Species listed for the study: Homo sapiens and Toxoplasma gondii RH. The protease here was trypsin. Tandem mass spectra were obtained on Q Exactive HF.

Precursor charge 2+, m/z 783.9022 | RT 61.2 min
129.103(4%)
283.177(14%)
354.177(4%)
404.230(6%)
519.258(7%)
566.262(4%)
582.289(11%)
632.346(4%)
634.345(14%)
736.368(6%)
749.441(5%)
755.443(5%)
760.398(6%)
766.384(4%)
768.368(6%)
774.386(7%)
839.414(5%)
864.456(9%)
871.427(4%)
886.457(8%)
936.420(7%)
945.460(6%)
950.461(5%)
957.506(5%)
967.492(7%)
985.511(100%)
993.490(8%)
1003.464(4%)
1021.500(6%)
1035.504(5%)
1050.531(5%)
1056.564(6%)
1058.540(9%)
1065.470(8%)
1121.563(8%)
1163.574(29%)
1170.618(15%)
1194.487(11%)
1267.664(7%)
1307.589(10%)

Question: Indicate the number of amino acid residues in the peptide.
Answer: The peptide has 14 residues.

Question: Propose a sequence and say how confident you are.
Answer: (pyro)-QSTPGKPQQIDWAK - confident, 99%

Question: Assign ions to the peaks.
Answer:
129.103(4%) y1-H2O+
283.177(14%) int PGK
354.177(4%) int PQQ
404.230(6%) y3+
519.258(7%) y4+
566.262(4%) unknown
582.289(11%) b6+
632.346(4%) y5+
634.345(14%) y11++
736.368(6%) unknown
749.441(5%) unknown
755.443(5%) unknown
760.398(6%) y6+
766.384(4%) unknown
768.368(6%) int PQQIDW
774.386(7%) unknown
839.414(5%) unknown
864.456(9%) unknown
871.427(4%) y7-NH3+
886.457(8%) unknown
936.420(7%) unknown
945.460(6%) unknown
950.461(5%) unknown
957.506(5%) unknown
967.492(7%) y8-H2O+
985.511(100%) y8+
993.490(8%) unknown
1003.464(4%) unknown
1021.500(6%) unknown
1035.504(5%) unknown
1050.531(5%) unknown
1056.564(6%) unknown
1058.540(9%) unknown
1065.470(8%) unknown
1121.563(8%) unknown
1163.574(29%) b11+
1170.618(15%) y10+
1194.487(11%) unknown
1267.664(7%) unknown
1307.589(10%) unknown

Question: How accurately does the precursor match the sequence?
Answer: +3.9 ppm, based on a calculated m/z of 783.8992.

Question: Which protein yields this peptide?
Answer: Uncharacterized protein (TGVEG_268835, V4ZS66, Toxoplasma gondii), residues 284 to 297 (shared; other genes: 1).

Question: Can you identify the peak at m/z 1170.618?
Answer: The peak at m/z 1170.618 belongs to y10+, i.e. the last 10 residues (GKPQQIDWAK), charge 1+.

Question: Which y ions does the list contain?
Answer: y3, y4, y5, y6, y8, y10 and y11.